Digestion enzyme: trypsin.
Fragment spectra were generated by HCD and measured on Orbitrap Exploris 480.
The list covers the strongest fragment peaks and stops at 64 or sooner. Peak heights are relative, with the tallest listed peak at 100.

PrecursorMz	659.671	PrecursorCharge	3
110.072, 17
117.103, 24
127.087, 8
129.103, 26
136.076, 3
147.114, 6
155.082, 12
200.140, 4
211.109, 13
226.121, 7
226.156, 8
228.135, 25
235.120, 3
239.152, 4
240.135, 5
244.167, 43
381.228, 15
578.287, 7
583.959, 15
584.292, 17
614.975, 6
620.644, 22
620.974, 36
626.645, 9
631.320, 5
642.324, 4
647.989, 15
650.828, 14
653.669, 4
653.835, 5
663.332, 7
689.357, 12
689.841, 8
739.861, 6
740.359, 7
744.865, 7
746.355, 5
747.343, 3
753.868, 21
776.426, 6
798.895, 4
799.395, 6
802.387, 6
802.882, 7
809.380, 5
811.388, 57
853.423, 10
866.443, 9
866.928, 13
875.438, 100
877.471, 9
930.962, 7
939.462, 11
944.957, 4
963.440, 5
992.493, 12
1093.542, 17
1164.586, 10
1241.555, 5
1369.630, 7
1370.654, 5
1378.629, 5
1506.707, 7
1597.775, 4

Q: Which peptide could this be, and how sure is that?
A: {"VQKDEAGRFSLSYDHPK": "secure, 99%"}

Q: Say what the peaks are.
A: 875.438 [y15++], 811.388 [y14++], 244.167 [y2], 129.103 [y1-H2O], 228.135 [b2], 753.868 [y13++], 584.292 [y15+++ 13C], 110.072 [imm(H)], 1093.542 [y9], 583.959 [y15+++], 381.228 [y3], 650.828 [b12-H2O++], 211.109 [b2-NH3], 866.928 [y15-NH3++], 689.357 [y12++], 939.462 [y16++], 626.645 [y16+++], 866.443 [b8-H2O], 226.156 [y2-H2O], 802.882 [y14-NH3++], 930.962 [y16-NH3++], 744.865 [y13-H2O++], 802.387 [y14-H2O++], 799.395 [b14++ 13C], 147.114 [y1], 746.355 [y6], 653.835 [y11++], 798.895 [b14++], 653.669 [prec-H2O+++], 200.140 [a2], 235.120 [internal HP], 136.076 [imm(Y)]